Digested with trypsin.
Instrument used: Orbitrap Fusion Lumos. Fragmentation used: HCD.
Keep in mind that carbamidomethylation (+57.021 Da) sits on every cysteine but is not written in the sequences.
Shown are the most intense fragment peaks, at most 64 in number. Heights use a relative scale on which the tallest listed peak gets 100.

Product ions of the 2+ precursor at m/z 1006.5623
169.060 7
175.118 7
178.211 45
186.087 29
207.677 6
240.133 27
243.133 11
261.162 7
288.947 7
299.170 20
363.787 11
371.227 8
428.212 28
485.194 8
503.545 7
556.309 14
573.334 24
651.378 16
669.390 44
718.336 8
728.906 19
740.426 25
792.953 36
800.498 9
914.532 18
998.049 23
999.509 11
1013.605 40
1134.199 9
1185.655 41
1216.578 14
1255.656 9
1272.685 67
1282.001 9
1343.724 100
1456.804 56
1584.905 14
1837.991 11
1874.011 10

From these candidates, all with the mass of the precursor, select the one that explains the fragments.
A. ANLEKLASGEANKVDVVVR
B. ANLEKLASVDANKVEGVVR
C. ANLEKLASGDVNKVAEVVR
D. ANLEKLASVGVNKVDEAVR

C (ANLEKLASGDVNKVAEVVR).

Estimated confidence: high
Identified fragments: y(13) 1343.724, y(12) 1272.685, y(14) 1456.804, b(6) 669.390, y(11) 1185.655, y(9) 1013.605, y(15)^2 792.953, b(2) 186.087, b(4) 428.212, b(7) 740.426, y(5) 573.334, p-17^2 998.049, b(3) 299.170, y(14)^2 728.906, y(8) 914.532, b(6)-18 651.378, b(5) 556.309, y(15) 1584.905, internal LE 243.133, b(18) 1837.991, b(10) 999.509, y(12)-17 1255.656, y(7) 800.498, internal LEK 371.227, b(2)-17 169.060, y(1) 175.118